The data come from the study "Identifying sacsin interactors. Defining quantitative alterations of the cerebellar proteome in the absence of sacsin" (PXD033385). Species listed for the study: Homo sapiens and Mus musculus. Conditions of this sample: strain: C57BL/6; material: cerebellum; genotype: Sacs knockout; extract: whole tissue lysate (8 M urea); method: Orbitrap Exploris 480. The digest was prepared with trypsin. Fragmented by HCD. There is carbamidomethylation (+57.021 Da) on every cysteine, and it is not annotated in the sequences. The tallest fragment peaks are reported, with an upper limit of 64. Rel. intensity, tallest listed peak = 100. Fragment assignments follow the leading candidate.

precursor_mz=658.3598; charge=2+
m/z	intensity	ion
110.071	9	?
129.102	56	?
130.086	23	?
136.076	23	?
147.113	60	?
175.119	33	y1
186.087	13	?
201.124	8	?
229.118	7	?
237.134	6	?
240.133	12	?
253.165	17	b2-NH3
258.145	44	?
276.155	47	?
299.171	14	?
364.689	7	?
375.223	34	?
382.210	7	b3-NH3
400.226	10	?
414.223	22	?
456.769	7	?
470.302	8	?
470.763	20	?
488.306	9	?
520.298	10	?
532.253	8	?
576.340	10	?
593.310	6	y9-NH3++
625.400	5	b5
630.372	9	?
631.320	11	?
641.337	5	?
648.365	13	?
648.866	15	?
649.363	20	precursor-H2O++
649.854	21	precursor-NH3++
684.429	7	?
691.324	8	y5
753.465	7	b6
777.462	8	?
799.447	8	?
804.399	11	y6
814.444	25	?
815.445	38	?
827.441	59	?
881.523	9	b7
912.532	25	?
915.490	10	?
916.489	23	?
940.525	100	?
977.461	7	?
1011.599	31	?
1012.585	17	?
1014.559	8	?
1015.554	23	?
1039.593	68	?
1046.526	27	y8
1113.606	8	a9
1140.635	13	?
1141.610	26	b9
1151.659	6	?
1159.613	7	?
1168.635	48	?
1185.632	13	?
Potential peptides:
* IRELLQQMER (0.99)
Modified residues: none
Molecular formula: C55H98N18O17S
Explained intensity: 16%
Cleavages seen: 6 of 9
Measured neutral mass: 1314.705 Da
Order taken from the database: I1-R2, E3-L4, M8-E9
Apparently also in the isolation window: QGIVTPIEAQTR (2+, m/z 656.87): b2 186.087, b3 299.171, y7 814.444, y8 915.490, y9 1014.559